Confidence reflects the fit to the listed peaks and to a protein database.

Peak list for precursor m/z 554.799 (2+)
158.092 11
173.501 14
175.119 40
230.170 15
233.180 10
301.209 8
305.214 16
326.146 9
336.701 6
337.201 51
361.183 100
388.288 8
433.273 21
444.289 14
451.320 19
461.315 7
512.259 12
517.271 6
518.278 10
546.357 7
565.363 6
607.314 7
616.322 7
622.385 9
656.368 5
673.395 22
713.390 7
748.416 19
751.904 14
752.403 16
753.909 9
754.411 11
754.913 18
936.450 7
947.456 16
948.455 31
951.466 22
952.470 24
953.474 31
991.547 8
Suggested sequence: [TMTpro]-QISDGER, probability 80%
Observed mass: 1107.583 Da
Fragment matches:
158.092 11 y1-NH3
173.501 14 none
175.119 40 y1
230.170 15 none
233.180 10 none
301.209 8 none
305.214 16 whole tag
326.146 9 none
336.701 6 none
337.201 51 none
361.183 100 y3
388.288 8 none
433.273 21 b1
444.289 14 none
451.320 19 none
461.315 7 none
512.259 12 none
517.271 6 none
518.278 10 none
546.357 7 b2
565.363 6 none
607.314 7 none
616.322 7 none
622.385 9 none
656.368 5 none
673.395 22 none
713.390 7 none
748.416 19 b4
751.904 14 none
752.403 16 none
753.909 9 none
754.411 11 none
754.913 18 none
936.450 7 none
947.456 16 none
948.455 31 none
951.466 22 none
952.470 24 none
953.474 31 none
991.547 8 none

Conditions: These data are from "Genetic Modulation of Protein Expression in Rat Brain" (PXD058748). The sample under study is from Rattus norvegicus. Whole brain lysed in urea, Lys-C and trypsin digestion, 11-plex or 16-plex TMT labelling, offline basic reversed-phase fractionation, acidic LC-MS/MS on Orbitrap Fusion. Sample details: material: whole brain. The sample was digested using trypsin. How were the spectra acquired? On Orbitrap Fusion, using HCD.